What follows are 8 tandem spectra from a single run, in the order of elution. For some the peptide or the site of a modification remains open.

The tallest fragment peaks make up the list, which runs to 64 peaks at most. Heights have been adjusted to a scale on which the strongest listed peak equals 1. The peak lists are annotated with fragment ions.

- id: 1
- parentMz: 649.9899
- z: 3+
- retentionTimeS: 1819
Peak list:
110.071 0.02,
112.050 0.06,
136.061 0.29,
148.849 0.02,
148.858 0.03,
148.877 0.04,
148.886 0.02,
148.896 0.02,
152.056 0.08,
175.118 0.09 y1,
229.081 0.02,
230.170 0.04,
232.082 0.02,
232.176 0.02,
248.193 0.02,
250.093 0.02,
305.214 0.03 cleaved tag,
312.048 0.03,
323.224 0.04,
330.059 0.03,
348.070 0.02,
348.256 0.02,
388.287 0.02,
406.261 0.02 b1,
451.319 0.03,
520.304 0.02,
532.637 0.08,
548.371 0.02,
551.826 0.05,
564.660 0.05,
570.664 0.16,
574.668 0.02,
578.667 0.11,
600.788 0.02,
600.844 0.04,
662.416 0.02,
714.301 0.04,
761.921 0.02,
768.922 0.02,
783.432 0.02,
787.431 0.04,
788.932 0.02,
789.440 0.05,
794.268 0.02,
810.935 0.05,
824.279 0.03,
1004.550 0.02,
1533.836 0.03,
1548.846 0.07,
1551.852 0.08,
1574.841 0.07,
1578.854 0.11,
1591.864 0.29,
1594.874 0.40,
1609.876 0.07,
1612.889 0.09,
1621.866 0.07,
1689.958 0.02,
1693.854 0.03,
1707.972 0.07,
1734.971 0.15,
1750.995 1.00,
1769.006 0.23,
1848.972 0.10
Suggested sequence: (+304.21)-TTK(+304.21)S(+79.97)GS(+79.97)RGTER
Conf.: 20%
Alternative assignments: (+304.21)-TT(+79.97)K(+304.21)SGS(+79.97)RGTER (confidence 10%); (+304.21)-TTK(+304.21)SGS(+79.97)RGT(+79.97)ER (confidence 10%); (+304.21)-TT(+79.97)K(+304.21)S(+79.97)GSRGTER (confidence 10%)

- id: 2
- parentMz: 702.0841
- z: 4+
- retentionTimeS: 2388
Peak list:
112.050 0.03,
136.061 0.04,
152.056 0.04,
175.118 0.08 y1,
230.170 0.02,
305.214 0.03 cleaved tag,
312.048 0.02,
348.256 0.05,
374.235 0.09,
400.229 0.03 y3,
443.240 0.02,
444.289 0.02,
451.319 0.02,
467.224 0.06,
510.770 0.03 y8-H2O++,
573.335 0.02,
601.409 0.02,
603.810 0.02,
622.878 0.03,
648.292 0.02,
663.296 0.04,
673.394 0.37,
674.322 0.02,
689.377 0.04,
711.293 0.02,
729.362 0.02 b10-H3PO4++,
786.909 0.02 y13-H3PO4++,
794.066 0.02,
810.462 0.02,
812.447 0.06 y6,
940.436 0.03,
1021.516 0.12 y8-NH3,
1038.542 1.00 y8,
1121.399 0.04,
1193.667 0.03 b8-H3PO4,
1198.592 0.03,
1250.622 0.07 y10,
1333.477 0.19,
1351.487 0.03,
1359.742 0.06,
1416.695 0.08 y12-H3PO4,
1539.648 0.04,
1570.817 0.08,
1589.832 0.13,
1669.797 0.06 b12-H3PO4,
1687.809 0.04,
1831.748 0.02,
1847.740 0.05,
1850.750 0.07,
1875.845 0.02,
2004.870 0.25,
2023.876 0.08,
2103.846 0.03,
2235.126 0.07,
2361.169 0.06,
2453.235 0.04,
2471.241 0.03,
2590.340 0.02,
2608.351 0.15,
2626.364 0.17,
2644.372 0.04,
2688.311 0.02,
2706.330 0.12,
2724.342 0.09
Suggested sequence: (+304.21)-S(+79.97)PITTNHRPS(+79.97)PDPEQQRPQR
Conf.: 85%
Mods: a TMTpro tag on the N-terminus, phosphorylation on S1 and phosphorylation on S10 | Formula: C105[13C]7H184N36[15N]2O42P2 | Theoretical neutral mass: 2804.3081 Da | Cleavages seen: 5 of 19

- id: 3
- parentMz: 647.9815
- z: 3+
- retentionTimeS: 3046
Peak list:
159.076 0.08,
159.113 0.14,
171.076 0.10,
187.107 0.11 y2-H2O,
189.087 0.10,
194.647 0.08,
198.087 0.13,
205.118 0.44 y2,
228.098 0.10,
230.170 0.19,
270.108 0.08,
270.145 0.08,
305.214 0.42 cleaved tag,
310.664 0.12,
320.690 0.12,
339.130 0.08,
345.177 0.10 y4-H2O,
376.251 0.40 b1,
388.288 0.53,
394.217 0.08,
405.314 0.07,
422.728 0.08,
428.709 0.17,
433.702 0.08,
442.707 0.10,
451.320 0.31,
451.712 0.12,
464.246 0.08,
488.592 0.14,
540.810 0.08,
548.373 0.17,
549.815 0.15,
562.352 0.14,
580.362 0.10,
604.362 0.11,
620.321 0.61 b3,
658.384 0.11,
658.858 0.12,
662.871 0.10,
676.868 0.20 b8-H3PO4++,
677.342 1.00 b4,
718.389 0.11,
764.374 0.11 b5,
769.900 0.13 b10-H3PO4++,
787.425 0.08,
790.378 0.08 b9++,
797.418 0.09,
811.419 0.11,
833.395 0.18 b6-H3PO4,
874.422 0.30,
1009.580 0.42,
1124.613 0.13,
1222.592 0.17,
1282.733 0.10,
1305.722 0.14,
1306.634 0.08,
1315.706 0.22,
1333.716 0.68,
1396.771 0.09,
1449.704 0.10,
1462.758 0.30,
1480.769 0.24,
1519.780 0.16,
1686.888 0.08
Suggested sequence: (+304.21)-AEDGSS(+79.97)SK(+304.21)EGTSV
Conf.: 65%
Alternative assignments: (+304.21)-AEDGSSS(+79.97)K(+304.21)EGTSV (confidence 35%)

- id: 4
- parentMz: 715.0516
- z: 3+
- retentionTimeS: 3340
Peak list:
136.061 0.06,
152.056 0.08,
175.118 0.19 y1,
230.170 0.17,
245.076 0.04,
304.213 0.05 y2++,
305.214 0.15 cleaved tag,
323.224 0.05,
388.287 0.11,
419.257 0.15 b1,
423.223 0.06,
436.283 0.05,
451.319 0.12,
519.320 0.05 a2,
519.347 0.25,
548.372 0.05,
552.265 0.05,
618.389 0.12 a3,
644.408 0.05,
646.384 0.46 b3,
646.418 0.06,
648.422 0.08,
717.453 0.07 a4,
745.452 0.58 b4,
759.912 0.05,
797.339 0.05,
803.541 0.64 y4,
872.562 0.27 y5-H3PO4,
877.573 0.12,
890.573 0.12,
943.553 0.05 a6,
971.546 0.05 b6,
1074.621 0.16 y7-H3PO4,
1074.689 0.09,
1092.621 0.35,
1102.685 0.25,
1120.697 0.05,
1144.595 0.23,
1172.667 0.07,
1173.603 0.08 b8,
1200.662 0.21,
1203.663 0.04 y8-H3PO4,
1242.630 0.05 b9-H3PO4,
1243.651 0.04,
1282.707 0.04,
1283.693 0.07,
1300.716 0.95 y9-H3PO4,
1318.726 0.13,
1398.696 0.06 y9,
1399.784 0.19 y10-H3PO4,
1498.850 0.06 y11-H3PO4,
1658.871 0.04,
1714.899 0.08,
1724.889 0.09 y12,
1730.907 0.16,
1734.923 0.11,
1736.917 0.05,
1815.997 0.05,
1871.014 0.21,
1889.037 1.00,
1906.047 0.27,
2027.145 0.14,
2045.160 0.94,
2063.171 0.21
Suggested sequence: (+304.21)-NQVVPESDS(+79.97)PVK(+304.21)R
Conf.: 95%
Mods: a TMTpro tag on the N-terminus, phosphorylation on S9 and a TMTpro tag on K12 | Formula: C77[13C]14H154N21[15N]4O31P | Theoretical neutral mass: 2142.1331 Da | Cleavages seen: 8 of 12

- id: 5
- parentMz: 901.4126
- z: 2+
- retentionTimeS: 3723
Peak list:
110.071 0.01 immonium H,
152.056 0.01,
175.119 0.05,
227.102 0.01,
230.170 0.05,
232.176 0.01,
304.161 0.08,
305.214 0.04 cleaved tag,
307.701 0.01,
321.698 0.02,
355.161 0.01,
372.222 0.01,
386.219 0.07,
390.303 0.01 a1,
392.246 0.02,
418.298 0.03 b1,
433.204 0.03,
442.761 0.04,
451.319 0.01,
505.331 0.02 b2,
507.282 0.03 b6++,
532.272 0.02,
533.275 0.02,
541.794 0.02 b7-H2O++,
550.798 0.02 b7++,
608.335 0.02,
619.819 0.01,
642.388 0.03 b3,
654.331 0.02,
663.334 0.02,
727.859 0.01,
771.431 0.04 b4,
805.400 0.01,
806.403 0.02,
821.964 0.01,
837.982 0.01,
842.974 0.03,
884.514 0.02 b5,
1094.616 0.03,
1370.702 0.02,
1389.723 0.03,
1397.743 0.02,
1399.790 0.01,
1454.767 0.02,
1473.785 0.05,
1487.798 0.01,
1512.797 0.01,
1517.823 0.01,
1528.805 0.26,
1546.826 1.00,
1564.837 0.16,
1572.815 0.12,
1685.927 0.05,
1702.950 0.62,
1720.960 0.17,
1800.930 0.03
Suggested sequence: (+304.21)-ISHELESSSS(+79.97)EVN
Conf.: 25%
Alternative assignments: (+304.21)-ISHELES(+79.97)SSSEVN (confidence 20%); (+304.21)-ISHELESS(+79.97)SSEVN (confidence 20%); (+304.21)-ISHELESSS(+79.97)SEVN (confidence 20%)

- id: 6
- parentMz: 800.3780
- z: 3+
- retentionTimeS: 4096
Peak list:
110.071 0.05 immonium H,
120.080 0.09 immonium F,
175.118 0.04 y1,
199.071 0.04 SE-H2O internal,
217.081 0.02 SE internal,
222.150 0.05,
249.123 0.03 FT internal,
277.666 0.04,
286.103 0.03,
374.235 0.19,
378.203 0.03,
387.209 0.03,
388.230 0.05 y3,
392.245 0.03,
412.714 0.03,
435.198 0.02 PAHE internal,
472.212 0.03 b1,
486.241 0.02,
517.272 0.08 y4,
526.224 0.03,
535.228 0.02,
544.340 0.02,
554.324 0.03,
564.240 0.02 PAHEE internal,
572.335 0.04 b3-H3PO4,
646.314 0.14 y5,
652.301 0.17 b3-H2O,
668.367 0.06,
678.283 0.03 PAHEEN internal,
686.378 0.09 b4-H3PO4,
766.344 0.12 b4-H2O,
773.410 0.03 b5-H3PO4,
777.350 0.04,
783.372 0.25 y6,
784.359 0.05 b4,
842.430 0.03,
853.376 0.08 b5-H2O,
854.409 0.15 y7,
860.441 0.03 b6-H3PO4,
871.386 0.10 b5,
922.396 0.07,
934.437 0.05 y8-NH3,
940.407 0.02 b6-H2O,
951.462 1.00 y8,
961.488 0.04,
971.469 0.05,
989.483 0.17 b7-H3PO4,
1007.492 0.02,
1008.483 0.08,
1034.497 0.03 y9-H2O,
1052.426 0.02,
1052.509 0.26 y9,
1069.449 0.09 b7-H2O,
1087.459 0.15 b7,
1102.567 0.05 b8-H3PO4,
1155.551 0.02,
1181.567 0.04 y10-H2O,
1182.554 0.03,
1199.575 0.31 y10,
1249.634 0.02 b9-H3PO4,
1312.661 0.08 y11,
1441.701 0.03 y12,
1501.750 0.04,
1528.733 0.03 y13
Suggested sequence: (+304.21)-S(+79.97)PTNSSEIFTPAHEENVR
Conf.: 99%
Mods: a TMTpro tag on the N-terminus and phosphorylation on S1 | Formula: C93[13C]7H157N26[15N]2O38P | Theoretical neutral mass: 2398.1127 Da | Cleavages seen: 14 of 17

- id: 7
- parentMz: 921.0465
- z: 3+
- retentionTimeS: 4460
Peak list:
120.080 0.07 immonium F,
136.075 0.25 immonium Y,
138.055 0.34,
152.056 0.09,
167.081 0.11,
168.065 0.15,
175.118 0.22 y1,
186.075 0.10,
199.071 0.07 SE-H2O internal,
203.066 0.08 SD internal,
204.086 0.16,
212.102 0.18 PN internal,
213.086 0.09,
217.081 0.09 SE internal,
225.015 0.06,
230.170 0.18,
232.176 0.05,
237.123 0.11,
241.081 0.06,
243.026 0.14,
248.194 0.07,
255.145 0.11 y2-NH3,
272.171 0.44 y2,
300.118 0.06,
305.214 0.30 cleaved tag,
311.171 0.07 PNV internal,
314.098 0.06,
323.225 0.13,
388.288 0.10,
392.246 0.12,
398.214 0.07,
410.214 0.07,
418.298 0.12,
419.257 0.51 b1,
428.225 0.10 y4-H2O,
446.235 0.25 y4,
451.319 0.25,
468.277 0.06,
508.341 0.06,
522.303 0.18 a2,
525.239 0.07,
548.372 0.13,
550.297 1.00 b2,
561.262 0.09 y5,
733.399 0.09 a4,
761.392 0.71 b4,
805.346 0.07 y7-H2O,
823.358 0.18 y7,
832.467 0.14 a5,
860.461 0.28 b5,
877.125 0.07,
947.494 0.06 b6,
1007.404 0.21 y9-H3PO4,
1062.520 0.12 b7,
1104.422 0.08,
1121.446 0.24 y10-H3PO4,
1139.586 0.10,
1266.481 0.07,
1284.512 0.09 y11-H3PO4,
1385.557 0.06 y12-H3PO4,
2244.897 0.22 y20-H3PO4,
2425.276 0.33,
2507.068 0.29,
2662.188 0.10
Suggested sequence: (+304.21)-NMPNVSDSETYNS(+79.97)DFDDSSPR
Conf.: 99%
Mods: a TMTpro tag on the N-terminus and phosphorylation on S13 | Formula: C104[13C]7H167N28[15N]2O48PS | Theoretical neutral mass: 2760.1183 Da | Cleavages seen: 11 of 20

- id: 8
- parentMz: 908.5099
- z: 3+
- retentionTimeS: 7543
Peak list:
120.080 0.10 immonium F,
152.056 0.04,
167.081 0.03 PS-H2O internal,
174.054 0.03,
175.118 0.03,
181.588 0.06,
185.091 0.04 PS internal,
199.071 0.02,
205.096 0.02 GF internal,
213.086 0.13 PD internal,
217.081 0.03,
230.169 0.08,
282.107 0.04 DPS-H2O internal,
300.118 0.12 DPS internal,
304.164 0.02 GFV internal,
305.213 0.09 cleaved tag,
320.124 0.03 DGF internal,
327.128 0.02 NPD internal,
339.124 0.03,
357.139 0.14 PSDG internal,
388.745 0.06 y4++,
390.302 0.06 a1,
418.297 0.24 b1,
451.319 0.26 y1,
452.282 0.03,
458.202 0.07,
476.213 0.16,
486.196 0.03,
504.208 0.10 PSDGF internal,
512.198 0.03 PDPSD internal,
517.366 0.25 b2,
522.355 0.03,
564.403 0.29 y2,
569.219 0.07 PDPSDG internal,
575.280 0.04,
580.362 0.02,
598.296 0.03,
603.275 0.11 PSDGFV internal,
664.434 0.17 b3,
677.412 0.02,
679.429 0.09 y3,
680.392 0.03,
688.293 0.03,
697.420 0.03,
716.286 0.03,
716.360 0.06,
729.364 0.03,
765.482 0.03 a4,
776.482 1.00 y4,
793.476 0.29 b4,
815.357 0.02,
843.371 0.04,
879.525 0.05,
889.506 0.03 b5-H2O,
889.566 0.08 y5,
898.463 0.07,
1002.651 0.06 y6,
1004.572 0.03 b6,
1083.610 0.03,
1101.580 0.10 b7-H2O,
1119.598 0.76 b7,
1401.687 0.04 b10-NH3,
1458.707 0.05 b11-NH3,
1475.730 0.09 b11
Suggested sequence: (+304.21)-IVFENPDPSDGFVLIPDLK(+304.21)
Conf.: 99%
Mods: a TMTpro tag on the N-terminus and a TMTpro tag on K19 | Formula: C115[13C]14H201N23[15N]4O36 | Theoretical neutral mass: 2722.5079 Da | Cleavages seen: 13 of 18

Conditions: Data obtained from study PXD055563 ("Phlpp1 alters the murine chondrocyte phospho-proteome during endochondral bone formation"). Sample from Mus musculus. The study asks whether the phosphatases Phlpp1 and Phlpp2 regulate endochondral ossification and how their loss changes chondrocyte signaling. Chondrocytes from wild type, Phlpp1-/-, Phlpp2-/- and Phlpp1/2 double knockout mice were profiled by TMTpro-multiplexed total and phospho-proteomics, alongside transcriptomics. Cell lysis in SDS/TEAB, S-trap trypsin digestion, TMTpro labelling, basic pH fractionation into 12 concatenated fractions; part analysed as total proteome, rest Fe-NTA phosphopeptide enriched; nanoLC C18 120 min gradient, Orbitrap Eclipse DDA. Sample conditions: material: chondrocytes; extract: phosphopeptide enriched (Fe-NTA); fraction: 08. Digestion was done with trypsin.